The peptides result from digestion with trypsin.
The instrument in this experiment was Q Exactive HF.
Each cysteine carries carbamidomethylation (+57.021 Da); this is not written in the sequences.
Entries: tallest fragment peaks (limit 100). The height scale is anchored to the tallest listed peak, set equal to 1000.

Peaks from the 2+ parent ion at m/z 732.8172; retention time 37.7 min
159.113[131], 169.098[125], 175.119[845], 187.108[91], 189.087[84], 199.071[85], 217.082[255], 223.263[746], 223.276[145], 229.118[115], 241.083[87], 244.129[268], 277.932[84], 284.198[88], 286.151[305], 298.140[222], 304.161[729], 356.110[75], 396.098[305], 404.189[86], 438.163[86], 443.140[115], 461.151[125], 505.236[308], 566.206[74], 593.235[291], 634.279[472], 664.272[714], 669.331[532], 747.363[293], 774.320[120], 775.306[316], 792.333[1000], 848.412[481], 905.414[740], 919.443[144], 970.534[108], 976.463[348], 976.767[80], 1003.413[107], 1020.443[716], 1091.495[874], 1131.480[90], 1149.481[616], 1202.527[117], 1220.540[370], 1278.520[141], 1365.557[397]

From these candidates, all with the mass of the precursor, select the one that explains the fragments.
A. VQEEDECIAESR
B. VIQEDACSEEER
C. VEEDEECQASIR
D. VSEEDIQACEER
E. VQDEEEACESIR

Chosen: D (VSEEDIQACEER). Matched b and y ions: 3 for A, 3 for B, 3 for C, 11 for D and 2 for E.

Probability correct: 0.99
Peak assignments:
  175.12 y1
  304.16 y2
  593.24 y4
  664.27 y5
  792.33 y6
  905.41 y7
  1020.44 y8
  1149.48 y9
  1278.52 y10
  1365.56 y11
  187.11 b2
  286.15 y2-H2O
  774.32 y6-H2O
  775.31 y6-NH3
  1003.41 y8-NH3
  1131.48 y9-H2O
  169.10 b2-H2O
  298.14 b3-H2O
  159.11 a2
  189.09 int(SE-CO)
  199.07 int(SE-H2O)
  217.08 int(SE)
  229.12 int(DI)
  461.15 int(SEED)